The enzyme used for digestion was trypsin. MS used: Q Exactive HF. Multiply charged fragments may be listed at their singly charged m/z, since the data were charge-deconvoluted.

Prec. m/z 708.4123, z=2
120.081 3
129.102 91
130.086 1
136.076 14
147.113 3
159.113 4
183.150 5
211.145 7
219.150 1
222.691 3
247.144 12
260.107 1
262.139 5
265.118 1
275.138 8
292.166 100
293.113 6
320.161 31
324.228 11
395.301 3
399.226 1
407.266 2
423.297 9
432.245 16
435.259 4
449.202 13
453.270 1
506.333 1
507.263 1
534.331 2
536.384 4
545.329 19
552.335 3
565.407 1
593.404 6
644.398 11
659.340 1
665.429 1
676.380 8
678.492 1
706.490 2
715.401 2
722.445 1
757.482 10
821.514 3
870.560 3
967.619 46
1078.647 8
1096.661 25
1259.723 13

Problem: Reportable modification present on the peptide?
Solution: The answer is yes: carbamidomethylation on the N-terminus.

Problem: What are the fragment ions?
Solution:
147.113 y(1) +K
262.139 y(2) +D
432.245 y(4) +GL
545.329 y(5) +L
644.398 y(6) +V
757.482 y(7) +L
870.560 y(8) +L
967.619 y(9) +P
1096.661 y(10) +E
1259.723 y(11) +Y
320.161 b(2) +[+57.0215]-VY
449.202 b(3) +E
659.340 b(5) +PL
130.086 y(1)-NH3
1078.647 y(10)-H2O
129.102 a(1)
292.166 a(2)
183.150 PL-CO internal
211.145 PL internal
265.118 YE-CO internal
293.113 YE internal
324.228 PLL internal
399.226 LGLD internal
423.297 PLLV internal
453.270 EPLL internal
536.384 PLLVL internal
593.404 PLLVLG internal
136.076 Imm-Y

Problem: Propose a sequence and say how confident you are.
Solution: [+57.0215]-VYEPLLVLGLDK
Confidence: fairly confident, 85%
Could also be: something unlisted [doubtful, 15%]

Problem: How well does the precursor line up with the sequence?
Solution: Theoretical m/z = 708.4109, thus error = +2.0 ppm.

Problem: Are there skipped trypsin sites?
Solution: There are none.

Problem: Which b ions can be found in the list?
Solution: b2, b3 and b5.